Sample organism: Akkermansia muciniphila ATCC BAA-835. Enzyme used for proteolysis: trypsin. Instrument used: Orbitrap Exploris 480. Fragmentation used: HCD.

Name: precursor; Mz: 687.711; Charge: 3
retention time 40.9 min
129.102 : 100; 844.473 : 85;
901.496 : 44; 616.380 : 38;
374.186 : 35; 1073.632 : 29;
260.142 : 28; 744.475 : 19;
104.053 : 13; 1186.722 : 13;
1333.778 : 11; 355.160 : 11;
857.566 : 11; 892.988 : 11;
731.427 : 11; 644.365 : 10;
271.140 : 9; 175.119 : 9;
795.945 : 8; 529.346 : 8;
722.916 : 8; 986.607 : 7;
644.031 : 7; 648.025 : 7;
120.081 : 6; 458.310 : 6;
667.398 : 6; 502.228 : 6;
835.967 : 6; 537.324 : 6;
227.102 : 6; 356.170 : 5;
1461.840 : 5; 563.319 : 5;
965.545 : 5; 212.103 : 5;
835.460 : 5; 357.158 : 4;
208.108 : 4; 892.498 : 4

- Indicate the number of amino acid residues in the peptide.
  18 residues long.

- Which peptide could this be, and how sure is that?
  MKNPEQFLSELKSAGLLR, probability 0.99

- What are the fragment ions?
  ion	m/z
Imm-M	104.053
Imm-F	120.081
y1	175.119
int. NP	212.103
int. PE	227.102
b2	260.142
int. PEQ	355.160
b3-NH3	357.158
b3	374.186
y4	458.310
int. PEQF	502.228
y5	529.346
y10^2	537.324
y15^3	563.319
y6	616.380
y17^3	644.031
y17^3 iso1	644.365
y12^2	667.398
y13-NH3^2	722.916
y13^2	731.427
y7	744.475
y14^2	795.945
y15-H2O^2	835.460
y15-NH3^2	835.967
y15^2	844.473
y8	857.566
y16-H2O^2	892.498
y16-NH3^2	892.988
y16^2	901.496
y17^2	965.545
y9	986.607
y10	1073.632
y11	1186.722
y12	1333.778
y13	1461.840